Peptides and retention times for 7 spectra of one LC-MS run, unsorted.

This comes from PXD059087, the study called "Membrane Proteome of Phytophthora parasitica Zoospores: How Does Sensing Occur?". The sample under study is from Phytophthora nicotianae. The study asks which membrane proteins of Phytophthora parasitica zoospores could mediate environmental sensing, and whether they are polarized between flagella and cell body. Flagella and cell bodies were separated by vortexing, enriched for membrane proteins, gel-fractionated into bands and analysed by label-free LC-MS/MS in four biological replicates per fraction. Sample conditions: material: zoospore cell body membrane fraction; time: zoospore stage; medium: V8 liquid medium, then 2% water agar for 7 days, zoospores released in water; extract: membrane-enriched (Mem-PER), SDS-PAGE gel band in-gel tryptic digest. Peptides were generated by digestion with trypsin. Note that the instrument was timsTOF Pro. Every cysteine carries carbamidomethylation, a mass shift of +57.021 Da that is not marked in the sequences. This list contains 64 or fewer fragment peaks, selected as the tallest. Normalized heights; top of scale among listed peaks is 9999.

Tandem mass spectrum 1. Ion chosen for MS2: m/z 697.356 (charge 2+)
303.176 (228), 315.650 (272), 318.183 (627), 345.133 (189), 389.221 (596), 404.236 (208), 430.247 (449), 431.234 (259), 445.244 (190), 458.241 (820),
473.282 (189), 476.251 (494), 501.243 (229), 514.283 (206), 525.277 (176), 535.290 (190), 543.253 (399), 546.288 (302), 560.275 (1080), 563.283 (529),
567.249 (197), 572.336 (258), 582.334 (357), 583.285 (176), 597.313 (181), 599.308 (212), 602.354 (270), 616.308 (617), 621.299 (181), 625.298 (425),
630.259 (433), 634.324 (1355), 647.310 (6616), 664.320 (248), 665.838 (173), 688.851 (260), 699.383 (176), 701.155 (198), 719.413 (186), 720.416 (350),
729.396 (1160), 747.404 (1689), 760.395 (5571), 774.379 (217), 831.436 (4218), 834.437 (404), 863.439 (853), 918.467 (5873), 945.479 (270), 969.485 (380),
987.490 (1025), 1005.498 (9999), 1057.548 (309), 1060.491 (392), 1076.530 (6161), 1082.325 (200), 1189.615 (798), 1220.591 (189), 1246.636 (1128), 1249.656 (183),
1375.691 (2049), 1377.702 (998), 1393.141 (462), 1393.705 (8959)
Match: FGLASSALSQEQR, 0.99
Identified fragments:
1005.498 y9
1393.705 prec
647.310 y5
1076.530 y10
918.467 y8
760.395 y6
831.436 y7
747.404 b8
634.324 b7
729.396 b8-H2O
1246.636 y12
560.275 y4
987.490 y9-H2O
458.241 b5-H2O
1189.615 y11
318.183 b3
616.308 b7-H2O
389.221 b4
563.283 b6
476.251 b5
834.437 b9
543.253 y4-NH3
945.479 b10-NH3
688.851 prec-NH3^2+
303.176 y2
535.290 a6
719.413 a8
Retention time: 22.9 min

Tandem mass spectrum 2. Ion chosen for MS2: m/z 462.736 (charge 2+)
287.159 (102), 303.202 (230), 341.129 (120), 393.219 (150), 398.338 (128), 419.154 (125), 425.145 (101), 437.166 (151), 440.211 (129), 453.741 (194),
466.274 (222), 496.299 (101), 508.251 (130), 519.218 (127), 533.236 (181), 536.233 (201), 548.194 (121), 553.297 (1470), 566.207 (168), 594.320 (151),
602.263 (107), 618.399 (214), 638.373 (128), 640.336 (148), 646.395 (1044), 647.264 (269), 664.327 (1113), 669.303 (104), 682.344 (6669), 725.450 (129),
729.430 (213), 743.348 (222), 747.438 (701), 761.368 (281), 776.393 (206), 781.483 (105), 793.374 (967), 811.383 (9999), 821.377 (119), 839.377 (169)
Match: LEESYGVK, 0.99
Identified fragments:
811.383 y7
682.344 y6
553.297 y5
664.327 y6-H2O
793.374 y7-H2O
303.202 y3
437.166 internal ESYG
Retention time: 10.7 min

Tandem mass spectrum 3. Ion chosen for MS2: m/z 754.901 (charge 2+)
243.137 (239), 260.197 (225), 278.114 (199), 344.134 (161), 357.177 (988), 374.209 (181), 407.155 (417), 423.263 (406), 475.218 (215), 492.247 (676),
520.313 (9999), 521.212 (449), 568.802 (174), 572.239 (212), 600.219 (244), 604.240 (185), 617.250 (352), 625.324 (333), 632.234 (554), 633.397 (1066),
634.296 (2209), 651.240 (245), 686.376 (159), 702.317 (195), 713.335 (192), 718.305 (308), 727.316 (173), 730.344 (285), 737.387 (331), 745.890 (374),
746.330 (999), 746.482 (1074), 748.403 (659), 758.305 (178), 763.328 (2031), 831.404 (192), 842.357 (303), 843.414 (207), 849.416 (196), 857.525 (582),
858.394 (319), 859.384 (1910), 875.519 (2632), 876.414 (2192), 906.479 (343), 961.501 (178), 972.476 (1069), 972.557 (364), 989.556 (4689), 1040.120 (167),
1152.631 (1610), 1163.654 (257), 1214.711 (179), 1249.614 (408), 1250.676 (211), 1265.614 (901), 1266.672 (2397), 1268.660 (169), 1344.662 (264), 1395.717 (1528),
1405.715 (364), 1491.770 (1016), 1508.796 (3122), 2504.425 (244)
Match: IENYNELIPYLK, 0.99
Identified fragments:
520.313 y4
1508.796 prec
875.519 y7
1266.672 y10
876.414 b7
763.328 b6
859.384 b7-NH3
1152.631 y9
1395.717 y11
746.482 y6
972.476 b8-NH3
633.397 y5
357.177 b3
407.155 internal ENY
1249.614 b10
423.263 y3
617.250 b5-NH3
625.324 y10-NH3^2+
858.394 b7-H2O
243.137 b2
260.197 y2
278.114 internal NY
374.209 internal IPY
Retention time: 34.2 min

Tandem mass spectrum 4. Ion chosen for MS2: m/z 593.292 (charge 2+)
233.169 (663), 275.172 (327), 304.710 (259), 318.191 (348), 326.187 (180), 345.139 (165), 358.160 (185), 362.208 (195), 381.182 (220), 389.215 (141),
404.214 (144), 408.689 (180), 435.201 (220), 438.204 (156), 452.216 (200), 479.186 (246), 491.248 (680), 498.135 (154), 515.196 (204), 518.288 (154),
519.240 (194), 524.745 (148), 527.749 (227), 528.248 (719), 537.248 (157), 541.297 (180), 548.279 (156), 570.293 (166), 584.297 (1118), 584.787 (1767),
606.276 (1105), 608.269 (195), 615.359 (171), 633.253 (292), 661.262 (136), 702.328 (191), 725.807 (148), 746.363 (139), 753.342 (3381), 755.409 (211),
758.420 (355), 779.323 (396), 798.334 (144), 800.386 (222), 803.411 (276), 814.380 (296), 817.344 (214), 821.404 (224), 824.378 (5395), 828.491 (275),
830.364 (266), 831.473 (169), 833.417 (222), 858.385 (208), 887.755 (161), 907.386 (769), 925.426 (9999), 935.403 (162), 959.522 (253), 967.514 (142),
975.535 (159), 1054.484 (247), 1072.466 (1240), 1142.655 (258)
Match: LFTAFDSEQK, 0.99
Identified fragments:
925.426 y8
824.378 y7
753.342 y6
606.276 y5
491.248 y4
275.172 y2
1054.484 y9-H2O
527.749 y9-H2O^2+
362.208 b3
345.139 internal SEQ
404.214 y3
Retention time: 23.7 min

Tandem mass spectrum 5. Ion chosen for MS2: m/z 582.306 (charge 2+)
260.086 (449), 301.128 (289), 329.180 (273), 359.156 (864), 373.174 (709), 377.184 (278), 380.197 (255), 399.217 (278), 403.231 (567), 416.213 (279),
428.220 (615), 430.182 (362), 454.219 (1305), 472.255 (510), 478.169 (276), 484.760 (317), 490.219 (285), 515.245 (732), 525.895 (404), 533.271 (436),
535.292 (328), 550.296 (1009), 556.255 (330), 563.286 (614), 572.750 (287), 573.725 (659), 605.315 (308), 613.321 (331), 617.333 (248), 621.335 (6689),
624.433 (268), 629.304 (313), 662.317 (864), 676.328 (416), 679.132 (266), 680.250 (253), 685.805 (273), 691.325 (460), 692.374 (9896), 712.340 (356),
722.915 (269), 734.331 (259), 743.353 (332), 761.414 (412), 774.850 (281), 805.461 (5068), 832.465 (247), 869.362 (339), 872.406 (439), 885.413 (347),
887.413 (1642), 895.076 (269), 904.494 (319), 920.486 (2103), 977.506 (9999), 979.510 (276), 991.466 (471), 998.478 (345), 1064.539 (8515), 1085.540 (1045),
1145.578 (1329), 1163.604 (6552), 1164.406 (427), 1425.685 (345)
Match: VSGDLAAFVER, 0.99
Identified fragments:
977.506 y9
692.374 y6
1064.539 y10
621.335 y5
1163.604 prec
805.461 y7
920.486 y8
550.296 y4
359.156 b4
373.174 internal SGDL
403.231 y3
260.086 internal SGD
533.271 y4-NH3
Retention time: 28.5 min

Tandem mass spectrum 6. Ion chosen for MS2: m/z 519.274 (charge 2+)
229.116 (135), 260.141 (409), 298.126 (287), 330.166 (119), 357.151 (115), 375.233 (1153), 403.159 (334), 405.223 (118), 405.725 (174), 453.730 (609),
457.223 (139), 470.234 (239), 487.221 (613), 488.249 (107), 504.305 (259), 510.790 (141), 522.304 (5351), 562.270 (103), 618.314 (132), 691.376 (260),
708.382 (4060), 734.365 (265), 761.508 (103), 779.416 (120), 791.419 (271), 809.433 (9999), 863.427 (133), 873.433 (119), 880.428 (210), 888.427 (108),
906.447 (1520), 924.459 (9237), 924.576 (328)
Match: IDTWFLSR, 0.99
Identified fragments:
809.433 y6
924.459 y7
522.304 y4
708.382 y5
906.447 y7-H2O
375.233 y3
453.730 y7-H2O^2+
403.159 internal DTW
791.419 y6-H2O
229.116 b2
863.427 b7
330.166 b3
405.223 y6^2+
Retention time: 32.1 min

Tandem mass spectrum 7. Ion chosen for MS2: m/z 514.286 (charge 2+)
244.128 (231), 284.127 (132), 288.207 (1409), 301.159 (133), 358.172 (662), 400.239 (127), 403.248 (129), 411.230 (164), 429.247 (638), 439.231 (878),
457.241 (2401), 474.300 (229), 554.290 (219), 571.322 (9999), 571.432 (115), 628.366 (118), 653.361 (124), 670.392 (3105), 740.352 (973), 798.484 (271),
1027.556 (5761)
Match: GGDKVPADIR, 0.99
Identified fragments:
571.322 y5
1027.556 prec
670.392 y6
457.241 b5
288.207 y2
740.352 b8
439.231 b5-H2O
358.172 b4
429.247 a5
798.484 y7
244.128 internal DK
554.290 b6
284.127 internal PAD
653.361 y6-NH3
Retention time: 9.0 min